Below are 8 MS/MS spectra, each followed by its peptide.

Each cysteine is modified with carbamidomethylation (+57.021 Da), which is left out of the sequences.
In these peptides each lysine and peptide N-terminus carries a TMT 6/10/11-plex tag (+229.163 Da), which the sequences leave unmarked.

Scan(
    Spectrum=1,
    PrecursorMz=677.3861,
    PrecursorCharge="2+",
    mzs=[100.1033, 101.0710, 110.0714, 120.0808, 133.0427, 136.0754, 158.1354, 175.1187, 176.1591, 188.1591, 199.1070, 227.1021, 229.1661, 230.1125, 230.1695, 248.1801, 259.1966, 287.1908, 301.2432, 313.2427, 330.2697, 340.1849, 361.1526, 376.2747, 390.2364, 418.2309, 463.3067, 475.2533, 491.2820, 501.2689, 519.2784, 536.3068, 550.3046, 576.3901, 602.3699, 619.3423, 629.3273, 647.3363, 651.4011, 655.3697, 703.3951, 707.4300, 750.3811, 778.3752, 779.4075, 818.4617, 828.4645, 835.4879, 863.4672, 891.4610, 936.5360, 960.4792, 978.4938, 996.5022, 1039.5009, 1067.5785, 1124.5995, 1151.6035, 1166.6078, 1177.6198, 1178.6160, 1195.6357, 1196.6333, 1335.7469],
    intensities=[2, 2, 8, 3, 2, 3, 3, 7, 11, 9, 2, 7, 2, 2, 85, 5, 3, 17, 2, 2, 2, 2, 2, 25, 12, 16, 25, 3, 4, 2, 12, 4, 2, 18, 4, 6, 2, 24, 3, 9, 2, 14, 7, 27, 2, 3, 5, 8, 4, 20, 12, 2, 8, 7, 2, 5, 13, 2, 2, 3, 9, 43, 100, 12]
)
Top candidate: GMTQMLSK
Reliability: almost certain
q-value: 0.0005
Residues whose order the peaks leave open: none
Fragment assignments: [(230.1695, "whole tag"), (778.3752, "b5"), (376.2747, "y1"), (463.3067, "y2"), (647.3363, "b4"), (891.4610, "b6"), (576.3901, "y3"), (287.1908, "b1"), (418.2309, "b2"), (707.4300, "y4"), (519.2784, "b3"), (936.5360, "y6"), (390.2364, "a2"), (835.4879, "y5"), (978.4938, "b7"), (750.3811, "a5"), (619.3423, "a4"), (1067.5785, "y7"), (491.2820, "a3"), (863.4672, "a6"), (818.4617, "y5-NH3"), (259.1966, "a1"), (361.1526, "int. MTQ"), (101.0710, "imm Q"), (629.3273, "b4-H2O"), (960.4792, "b7-H2O"), (501.2689, "b3-H2O")]

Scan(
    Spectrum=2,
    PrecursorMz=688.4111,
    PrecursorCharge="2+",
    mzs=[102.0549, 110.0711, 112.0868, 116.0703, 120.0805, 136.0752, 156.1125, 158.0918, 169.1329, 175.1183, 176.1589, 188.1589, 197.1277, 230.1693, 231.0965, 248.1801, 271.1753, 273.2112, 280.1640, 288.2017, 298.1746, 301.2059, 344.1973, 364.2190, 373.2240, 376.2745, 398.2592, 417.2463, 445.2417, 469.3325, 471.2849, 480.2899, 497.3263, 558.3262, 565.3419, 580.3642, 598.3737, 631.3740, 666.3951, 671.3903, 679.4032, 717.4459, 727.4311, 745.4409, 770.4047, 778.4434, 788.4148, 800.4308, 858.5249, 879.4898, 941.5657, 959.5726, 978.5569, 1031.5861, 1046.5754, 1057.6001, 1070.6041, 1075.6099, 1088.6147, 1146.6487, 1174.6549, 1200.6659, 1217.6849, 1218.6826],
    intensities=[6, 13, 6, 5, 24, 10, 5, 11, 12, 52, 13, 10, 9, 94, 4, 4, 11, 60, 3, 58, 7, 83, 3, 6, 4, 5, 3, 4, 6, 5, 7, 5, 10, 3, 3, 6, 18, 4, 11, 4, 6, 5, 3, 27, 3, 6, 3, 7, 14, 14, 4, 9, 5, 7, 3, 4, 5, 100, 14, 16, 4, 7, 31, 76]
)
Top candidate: APVTFLTELR
Reliability: almost certain
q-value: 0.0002
Taxon: Nematostella vectensis
Residues whose order the peaks leave open: none
Fragment assignments: [(1075.6099, "y9"), (230.1693, "whole tag"), (301.2059, "b1"), (273.2112, "a1"), (288.2017, "y2"), (175.1183, "y1"), (745.4409, "b5"), (120.0805, "imm F"), (598.3737, "b4"), (1088.6147, "b8"), (858.5249, "b6"), (879.4898, "y7"), (169.1329, "int. PV-CO"), (158.0918, "y1-NH3"), (271.1753, "y2-NH3"), (497.3263, "b3"), (197.1277, "int. PV"), (959.5726, "b7"), (298.1746, "int. PVT"), (778.4434, "y6"), (102.0549, "imm E"), (112.0868, "imm R-NH3"), (679.4032, "p-H2O(2+)"), (445.2417, "int. PVTF"), (580.3642, "b4-H2O"), (1070.6041, "b8-H2O"), (978.5569, "y8"), (469.3325, "a3"), (717.4459, "a5"), (231.0965, "int. TE"), (417.2463, "y3"), (941.5657, "b7-H2O"), (631.3740, "y5"), (1057.6001, "y9-H2O"), (727.4311, "b5-H2O"), (398.2592, "b2"), (280.1640, "int. PVT-H2O"), (558.3262, "int. PVTFL")]

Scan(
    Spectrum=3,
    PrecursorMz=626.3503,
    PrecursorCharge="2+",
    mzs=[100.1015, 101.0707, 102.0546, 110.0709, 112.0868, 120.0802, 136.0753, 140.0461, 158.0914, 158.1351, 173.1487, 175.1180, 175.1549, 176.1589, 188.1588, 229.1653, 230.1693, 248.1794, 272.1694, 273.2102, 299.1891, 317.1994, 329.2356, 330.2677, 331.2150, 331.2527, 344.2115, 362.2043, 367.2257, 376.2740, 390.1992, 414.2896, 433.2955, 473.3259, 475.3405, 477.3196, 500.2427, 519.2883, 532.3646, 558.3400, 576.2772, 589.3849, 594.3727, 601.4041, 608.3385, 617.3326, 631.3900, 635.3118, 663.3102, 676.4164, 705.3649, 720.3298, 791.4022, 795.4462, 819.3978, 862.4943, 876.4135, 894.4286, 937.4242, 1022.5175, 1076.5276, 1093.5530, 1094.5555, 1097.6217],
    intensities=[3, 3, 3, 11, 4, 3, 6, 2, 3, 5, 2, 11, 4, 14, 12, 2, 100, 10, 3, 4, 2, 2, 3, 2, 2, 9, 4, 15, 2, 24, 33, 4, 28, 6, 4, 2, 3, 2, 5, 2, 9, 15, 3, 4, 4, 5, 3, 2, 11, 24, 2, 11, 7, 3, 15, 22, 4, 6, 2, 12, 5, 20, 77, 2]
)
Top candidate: CWSGVGK
Reliability: almost certain
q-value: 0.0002
Taxon: Nematostella vectensis
Residues whose order the peaks leave open: none
Fragment assignments: [(230.1693, "whole tag"), (390.1992, "b1"), (433.2955, "y2"), (376.2740, "y1"), (676.4164, "y5"), (862.4943, "y6"), (589.3849, "y4"), (362.2043, "a1"), (819.3978, "b5"), (720.3298, "b4"), (663.3102, "b3"), (576.2772, "b2"), (791.4022, "a5"), (532.3646, "y3"), (876.4135, "b6"), (635.3118, "a3")]

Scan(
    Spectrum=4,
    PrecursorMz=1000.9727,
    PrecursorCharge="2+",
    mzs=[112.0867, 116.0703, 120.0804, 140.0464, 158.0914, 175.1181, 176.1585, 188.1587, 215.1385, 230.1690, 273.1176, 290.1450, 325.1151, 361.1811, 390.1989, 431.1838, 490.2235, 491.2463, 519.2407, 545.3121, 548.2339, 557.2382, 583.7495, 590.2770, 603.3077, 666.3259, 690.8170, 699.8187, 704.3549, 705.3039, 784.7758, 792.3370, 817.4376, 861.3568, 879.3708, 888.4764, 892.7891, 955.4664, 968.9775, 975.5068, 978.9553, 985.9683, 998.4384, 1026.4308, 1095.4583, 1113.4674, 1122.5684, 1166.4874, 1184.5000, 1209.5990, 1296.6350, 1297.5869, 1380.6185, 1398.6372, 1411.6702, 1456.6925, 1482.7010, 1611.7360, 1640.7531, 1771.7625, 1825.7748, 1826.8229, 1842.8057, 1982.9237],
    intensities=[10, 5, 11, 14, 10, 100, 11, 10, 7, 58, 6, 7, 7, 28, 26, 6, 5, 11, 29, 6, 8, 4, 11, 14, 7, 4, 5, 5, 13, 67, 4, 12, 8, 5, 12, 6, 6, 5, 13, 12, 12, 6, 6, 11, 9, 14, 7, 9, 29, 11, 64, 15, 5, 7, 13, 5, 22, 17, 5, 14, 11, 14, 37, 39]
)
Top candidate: CEADSSFSAITLEADR
Reliability: almost certain
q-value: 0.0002
Taxon: Nematostella vectensis
Residues whose order the peaks leave open: none
Fragment assignments: [(175.1181, "y1"), (705.3039, "b4"), (1296.6350, "y12"), (230.1690, "whole tag"), (519.2407, "b2"), (1184.5000, "b9"), (361.1811, "y3"), (390.1989, "b1"), (1482.7010, "y14"), (1611.7360, "y15"), (1297.5869, "b10"), (590.2770, "b3"), (1113.4674, "b8"), (1826.8229, "b15"), (704.3549, "y6"), (1411.6702, "y13"), (792.3370, "b5"), (975.5068, "y9"), (879.3708, "b6"), (1026.4308, "b7"), (491.2463, "a2"), (120.0804, "imm F"), (1209.5990, "y11"), (158.0914, "y1-NH3"), (112.0867, "imm R-NH3"), (1166.4874, "b9-H2O"), (1095.4583, "b8-H2O"), (817.4376, "y7"), (1398.6372, "b11"), (290.1450, "y2"), (603.3077, "y5"), (215.1385, "int. IT"), (1122.5684, "y10"), (888.4764, "y8"), (998.4384, "a7"), (273.1176, "y2-NH3"), (861.3568, "b6-H2O"), (1640.7531, "b13"), (490.2235, "y4"), (1380.6185, "b11-H2O")]

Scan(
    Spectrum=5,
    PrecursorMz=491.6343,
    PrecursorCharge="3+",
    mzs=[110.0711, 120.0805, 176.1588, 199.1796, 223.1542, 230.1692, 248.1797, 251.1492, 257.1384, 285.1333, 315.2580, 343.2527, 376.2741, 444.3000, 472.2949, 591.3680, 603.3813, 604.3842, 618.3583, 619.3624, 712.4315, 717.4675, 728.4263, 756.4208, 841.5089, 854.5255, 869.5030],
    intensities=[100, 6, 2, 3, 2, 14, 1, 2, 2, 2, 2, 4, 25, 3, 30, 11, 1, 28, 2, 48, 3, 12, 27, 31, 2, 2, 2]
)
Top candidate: LEFHLLDK
Reliability: almost certain
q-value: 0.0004
Taxon: Nematostella vectensis
Residues whose order the peaks leave open: L6-D7
Fragment assignments: [(110.0711, "imm H"), (619.3624, "b3"), (756.4208, "b4"), (472.2949, "b2"), (604.3842, "y3"), (728.4263, "a4"), (376.2741, "y1"), (230.1692, "whole tag"), (717.4675, "y4"), (591.3680, "a3"), (120.0805, "imm F"), (343.2527, "b1"), (444.3000, "a2"), (869.5030, "b5"), (285.1333, "int. FH"), (854.5255, "y5"), (841.5089, "a5"), (257.1384, "int. FH-CO"), (315.2580, "a1"), (223.1542, "int. HL-CO"), (251.1492, "int. HL")]

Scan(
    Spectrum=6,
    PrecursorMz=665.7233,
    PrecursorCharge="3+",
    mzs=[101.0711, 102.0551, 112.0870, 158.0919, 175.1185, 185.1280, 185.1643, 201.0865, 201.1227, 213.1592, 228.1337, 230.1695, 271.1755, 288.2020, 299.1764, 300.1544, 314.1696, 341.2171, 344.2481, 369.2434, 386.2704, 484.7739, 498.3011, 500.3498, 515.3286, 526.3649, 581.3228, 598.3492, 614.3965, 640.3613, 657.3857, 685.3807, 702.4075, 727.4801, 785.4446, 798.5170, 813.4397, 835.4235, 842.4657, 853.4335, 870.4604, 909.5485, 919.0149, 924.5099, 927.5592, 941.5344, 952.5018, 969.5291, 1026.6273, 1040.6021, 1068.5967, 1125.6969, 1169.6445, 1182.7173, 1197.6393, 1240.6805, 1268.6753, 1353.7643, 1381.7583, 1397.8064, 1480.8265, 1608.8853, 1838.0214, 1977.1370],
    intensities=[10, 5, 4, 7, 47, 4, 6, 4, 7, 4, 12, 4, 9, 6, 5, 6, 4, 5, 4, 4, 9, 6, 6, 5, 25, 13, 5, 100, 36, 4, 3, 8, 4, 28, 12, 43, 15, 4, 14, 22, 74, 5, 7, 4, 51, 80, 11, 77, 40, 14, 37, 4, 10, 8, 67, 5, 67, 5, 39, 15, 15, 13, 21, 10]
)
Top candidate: RPDSQGVVEALVQVLR
Reliability: almost certain
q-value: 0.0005
Taxon: Nematostella vectensis
Residues whose order the peaks leave open: P2-D3
Fragment assignments: [(598.3492, "b3"), (941.5344, "a7"), (969.5291, "b7"), (870.4604, "b6"), (1268.6753, "b10"), (1197.6393, "b9"), (927.5592, "y8"), (175.1185, "y1"), (798.5170, "y7"), (1026.6273, "y9"), (1381.7583, "b11"), (1068.5967, "b8"), (614.3965, "y5"), (727.4801, "y6"), (515.3286, "y4"), (853.4335, "b6-NH3"), (813.4397, "b5"), (1480.8265, "b12"), (1397.8064, "y13"), (1040.6021, "a8"), (842.4657, "a6"), (1608.8853, "b13"), (785.4446, "a5"), (228.1337, "int. VQ"), (952.5018, "b7-NH3"), (1169.6445, "a9"), (101.0711, "imm Q"), (386.2704, "b1"), (271.1755, "y2-NH3"), (685.3807, "b4"), (1182.7173, "y11"), (158.0919, "y1-NH3"), (288.2020, "y2"), (300.1544, "int. VEA"), (185.1643, "int. LV-CO"), (498.3011, "y4-NH3"), (581.3228, "b3-NH3"), (909.5485, "y8-H2O"), (341.2171, "int. LVQ"), (102.0551, "imm E"), (1353.7643, "a11"), (1240.6805, "a10"), (201.0865, "int. EA"), (213.1592, "int. LV"), (230.1695, "whole tag"), (185.1280, "int. AL"), (1125.6969, "y10"), (314.1696, "int. EAL"), (112.0870, "imm R-NH3"), (657.3857, "a4")]

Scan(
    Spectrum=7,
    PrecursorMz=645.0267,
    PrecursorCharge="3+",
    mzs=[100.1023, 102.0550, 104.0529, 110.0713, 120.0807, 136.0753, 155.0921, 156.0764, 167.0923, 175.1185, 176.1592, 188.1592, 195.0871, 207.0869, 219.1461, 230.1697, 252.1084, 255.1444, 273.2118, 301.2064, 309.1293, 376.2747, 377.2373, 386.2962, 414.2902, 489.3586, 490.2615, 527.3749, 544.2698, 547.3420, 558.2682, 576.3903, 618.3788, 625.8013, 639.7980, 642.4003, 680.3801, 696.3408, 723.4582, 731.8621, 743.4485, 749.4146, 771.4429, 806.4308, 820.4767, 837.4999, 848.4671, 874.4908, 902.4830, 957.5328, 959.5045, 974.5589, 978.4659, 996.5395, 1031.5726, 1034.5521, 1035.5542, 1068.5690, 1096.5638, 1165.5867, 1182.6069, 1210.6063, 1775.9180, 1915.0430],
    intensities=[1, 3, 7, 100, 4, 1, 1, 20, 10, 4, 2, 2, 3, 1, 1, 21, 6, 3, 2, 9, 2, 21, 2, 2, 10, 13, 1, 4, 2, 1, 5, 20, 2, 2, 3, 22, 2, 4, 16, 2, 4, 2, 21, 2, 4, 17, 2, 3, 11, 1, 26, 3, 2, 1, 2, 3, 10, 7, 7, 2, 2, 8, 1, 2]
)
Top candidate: AILDEMGHNFSLK
Reliability: almost certain
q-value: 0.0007
Taxon: Nematostella vectensis
Residues whose order the peaks leave open: none
Fragment assignments: [(110.0713, "imm H"), (959.5045, "b7"), (642.4003, "b4"), (376.2747, "y1"), (230.1697, "whole tag"), (771.4429, "b5"), (576.3903, "y3"), (837.4999, "y5"), (723.4582, "y4"), (489.3586, "y2"), (902.4830, "b6"), (167.0923, "int. GH-CO"), (414.2902, "b2"), (301.2064, "b1"), (1210.6063, "b9"), (1068.5690, "a8"), (1096.5638, "b8"), (104.0529, "imm M"), (252.1084, "int. HN"), (527.3749, "b3"), (120.0807, "imm F"), (820.4767, "y5-NH3"), (743.4485, "a5"), (102.0550, "imm E"), (195.0871, "int. GH"), (974.5589, "y6"), (874.4908, "a6"), (273.2118, "a1"), (386.2962, "a2"), (1182.6069, "a9"), (309.1293, "int. GHN"), (1031.5726, "y7"), (957.5328, "y6-NH3")]

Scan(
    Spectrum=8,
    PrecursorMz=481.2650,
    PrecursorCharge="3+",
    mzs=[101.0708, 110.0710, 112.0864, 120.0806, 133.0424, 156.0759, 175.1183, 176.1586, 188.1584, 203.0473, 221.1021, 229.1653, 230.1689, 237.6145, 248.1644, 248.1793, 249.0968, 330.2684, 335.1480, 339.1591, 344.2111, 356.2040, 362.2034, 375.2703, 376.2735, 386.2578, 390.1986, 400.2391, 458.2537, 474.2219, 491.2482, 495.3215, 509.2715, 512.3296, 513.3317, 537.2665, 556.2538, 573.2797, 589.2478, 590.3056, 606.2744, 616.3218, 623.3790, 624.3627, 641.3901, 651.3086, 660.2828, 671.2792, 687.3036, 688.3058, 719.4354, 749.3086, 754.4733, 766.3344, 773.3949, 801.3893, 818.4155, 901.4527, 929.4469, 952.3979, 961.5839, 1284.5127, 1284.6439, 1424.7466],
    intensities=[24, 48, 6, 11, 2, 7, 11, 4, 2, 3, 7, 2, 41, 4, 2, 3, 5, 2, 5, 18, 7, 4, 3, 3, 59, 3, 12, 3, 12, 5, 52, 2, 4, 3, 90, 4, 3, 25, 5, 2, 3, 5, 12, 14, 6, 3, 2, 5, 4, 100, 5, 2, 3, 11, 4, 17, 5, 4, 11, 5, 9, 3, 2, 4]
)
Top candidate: NNDDLQHK
Reliability: almost certain
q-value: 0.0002
Taxon: Nematostella vectensis
Residues whose order the peaks leave open: none
Fragment assignments: [(688.3058, "b4"), (513.3317, "y2"), (376.2735, "y1"), (110.0710, "imm H"), (230.1689, "whole tag"), (573.2797, "b3"), (101.0708, "imm Q"), (801.3893, "b5"), (624.3627, "y3-NH3"), (623.3790, "y3-H2O"), (458.2537, "b2"), (929.4469, "b6"), (344.2111, "b1"), (641.3901, "y3"), (671.2792, "b4-NH3"), (901.4527, "a6"), (773.3949, "a5"), (754.4733, "y4"), (556.2538, "b3-NH3"), (495.3215, "y2-H2O")]

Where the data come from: The biological source of the sample is Nematostella vectensis. Proteins were subjected to digestion with trypsin. These spectra were measured on Q Exactive.